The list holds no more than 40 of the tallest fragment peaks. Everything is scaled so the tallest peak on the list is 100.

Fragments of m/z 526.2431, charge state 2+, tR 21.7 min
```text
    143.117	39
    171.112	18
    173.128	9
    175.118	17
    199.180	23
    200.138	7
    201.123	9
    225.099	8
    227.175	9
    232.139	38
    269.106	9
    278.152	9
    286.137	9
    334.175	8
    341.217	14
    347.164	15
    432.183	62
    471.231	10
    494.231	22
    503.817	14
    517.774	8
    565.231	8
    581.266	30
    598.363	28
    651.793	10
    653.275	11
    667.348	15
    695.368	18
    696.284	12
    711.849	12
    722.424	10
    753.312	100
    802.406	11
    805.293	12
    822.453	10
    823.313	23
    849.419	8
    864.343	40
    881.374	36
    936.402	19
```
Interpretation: GLQGDSFDGR (99%)
Modified residues: none; Formula: C43H66N14O17; Calculated mass: 1050.4730 Da; Bonds covered: 8 of 9; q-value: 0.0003; Measured neutral mass: 1050.472 Da; Order not shown by the fragments: G1-L2
Fragment matches: 753.312: y7; 432.183: y8-H2O++; 864.343: y8-NH3; 143.117: a2; 232.139: y2; 881.374: y8; 581.266: y5; 494.231: y4; 171.112: b2; 175.118: y1; 347.164: y3; 696.284: y6

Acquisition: Source organism: Arabidopsis thaliana. Sample conditions: strain: PSB-D cell culture; material: cell suspension culture cells. The proteins were cleaved with trypsin. Instrument used: Q Exactive.